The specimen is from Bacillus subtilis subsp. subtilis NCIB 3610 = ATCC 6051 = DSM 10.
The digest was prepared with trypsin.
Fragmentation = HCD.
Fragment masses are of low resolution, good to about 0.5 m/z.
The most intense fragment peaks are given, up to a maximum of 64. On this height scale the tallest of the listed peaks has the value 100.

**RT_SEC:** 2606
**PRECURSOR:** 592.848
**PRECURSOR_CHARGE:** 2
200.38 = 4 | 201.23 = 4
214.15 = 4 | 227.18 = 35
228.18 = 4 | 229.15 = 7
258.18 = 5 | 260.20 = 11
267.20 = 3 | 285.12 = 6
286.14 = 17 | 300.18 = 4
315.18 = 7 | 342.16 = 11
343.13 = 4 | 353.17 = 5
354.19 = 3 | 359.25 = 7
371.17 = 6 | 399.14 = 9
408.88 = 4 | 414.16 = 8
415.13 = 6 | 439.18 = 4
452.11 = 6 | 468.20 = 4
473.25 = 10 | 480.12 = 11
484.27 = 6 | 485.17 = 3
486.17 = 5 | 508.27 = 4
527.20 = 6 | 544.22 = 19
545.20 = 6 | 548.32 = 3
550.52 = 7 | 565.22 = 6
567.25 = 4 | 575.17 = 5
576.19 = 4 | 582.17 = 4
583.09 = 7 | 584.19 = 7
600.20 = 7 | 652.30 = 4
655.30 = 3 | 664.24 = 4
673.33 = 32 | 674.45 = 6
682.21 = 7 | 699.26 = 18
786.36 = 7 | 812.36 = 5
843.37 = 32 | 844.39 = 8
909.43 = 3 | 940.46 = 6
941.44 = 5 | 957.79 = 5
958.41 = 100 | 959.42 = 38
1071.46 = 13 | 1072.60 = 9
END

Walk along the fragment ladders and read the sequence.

The precursor at m/z 592.848, charge 2+, has a neutral mass of 1183.681 Da.

y series read C-terminus first; origin at water plus a proton (19.018):
y2 260.20: +241.18 = a gap that could be K/Q + L/I
y3 359.25: +99.05 = V
y4 473.25: +114.00 = N
y5 544.22: +70.97 = A
y6 673.33: +129.11 = E
y7 786.36: +113.03 = L/I
y8 843.37: +57.01 = G
y9 958.41: +115.04 = D
y10 1071.46: +113.05 = L/I
Gap between the last y ion and the whole peptide (MH+): 113.23 = L/I

b-ion ladder, read starting at the N-terminus, from a single proton (1.007):
b2 227.18: +226.17 = a gap that could be E + P, or L/I + L/I
b3 342.16: +114.98 = D
b4 399.14: +56.98 = G

Partial sequence: LLDGLEANV[gap 241.18]. L is written for L/I.

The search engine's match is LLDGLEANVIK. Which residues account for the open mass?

241.18: IK, 241.179 by calculation
Total: 1183.681 Da calculated, 1183.681 Da from the precursor.

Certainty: 99%
Peak labels: b2 at 227.18, y2 at 260.20, b3 at 342.16, y3 at 359.25, a4 at 371.17, b4 at 399.14, y4 at 473.25, y9(2+) at 480.12, a5 at 484.27, y5 at 544.22, y5 13C at 545.20, y6-H2O at 655.30, y6 at 673.33, y6 13C at 674.45, y7 at 786.36, y8 at 843.37, y8 13C at 844.39, y9-H2O at 940.46, y9 at 958.41, y9 13C at 959.42, y10 at 1071.46, y10 13C at 1072.60